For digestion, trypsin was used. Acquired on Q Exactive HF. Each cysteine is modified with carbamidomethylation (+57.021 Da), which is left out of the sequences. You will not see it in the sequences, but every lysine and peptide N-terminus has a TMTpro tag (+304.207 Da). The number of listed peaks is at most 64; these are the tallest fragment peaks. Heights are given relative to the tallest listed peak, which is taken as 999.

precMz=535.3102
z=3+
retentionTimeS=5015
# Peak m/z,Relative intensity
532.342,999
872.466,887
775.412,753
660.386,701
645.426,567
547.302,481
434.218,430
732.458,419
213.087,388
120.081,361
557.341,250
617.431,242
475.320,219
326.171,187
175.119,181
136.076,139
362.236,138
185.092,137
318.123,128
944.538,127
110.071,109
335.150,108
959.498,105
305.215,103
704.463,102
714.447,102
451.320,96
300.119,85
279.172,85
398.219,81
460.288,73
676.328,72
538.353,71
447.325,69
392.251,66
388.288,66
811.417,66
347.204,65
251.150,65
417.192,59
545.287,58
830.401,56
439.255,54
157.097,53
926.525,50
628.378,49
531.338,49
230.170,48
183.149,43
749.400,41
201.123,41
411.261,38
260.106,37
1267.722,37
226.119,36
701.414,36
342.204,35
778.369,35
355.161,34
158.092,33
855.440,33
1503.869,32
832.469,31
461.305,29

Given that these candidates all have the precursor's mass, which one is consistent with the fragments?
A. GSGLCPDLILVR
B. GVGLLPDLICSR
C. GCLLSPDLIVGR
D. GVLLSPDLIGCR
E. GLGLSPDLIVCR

Result: E, GLGLSPDLIVCR.

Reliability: 0.99
Assigned peaks: {"175.119": "y1", "335.150": "y2", "434.218": "y3", "547.302": "y4", "660.386": "y5", "775.412": "y6", "872.466": "y7", "959.498": "y8", "362.236": "b1", "475.320": "b2", "532.342": "b3", "645.426": "b4", "732.458": "b5", "944.538": "b7", "158.092": "y1-NH3", "318.123": "y2-NH3", "417.192": "y3-NH3", "855.440": "y7-NH3", "714.447": "b5-H2O", "926.525": "b7-H2O", "447.325": "a2", "617.431": "a4", "704.463": "a5", "157.097": "int SP-CO", "185.092": "int SP", "201.123": "int LS", "213.087": "int PD", "260.106": "int VC", "300.119": "int SPD", "326.171": "int PDL", "342.204": "int DLI", "439.255": "int PDLI", "305.215": "whole tag"}